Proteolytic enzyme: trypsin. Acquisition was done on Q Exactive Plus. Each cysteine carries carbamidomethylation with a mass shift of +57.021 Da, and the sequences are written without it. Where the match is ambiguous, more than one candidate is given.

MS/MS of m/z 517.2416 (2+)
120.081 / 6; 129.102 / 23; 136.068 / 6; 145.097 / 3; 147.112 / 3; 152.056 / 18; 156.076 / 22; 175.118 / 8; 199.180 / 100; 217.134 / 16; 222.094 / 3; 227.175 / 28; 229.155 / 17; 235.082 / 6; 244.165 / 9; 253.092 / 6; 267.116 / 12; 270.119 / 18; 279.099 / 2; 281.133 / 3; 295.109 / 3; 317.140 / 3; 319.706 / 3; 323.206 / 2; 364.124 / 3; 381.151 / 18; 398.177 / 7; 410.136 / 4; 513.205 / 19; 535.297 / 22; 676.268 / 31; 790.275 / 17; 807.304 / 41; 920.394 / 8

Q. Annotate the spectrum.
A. y1 +H 156.076, y2 +N 270.119, y3 +Q 398.177, y4 +D 513.205, y5 +Y 676.268, y6 +M 807.304, y7 +I 920.394, b2 +II 227.175, y2-NH3 253.092, y3-NH3 381.151, y6-NH3 790.275, a2 199.180, int(MY-CO) 267.116, int(YD) 279.099, int(MY) 295.109, int(MYD) 410.136

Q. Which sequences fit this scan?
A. IIMYDQNH
Assignment confidence: secure

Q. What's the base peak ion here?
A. The ion a2 gives the peak at m/z 199.180; it corresponds to the first 2 residues (II), charge 1+, minus CO.

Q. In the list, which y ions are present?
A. y1, y2, y3, y4, y5, y6 and y7.

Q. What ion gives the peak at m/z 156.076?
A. m/z 156.076 is due to y1, that is, the last residue (H), charge 1+.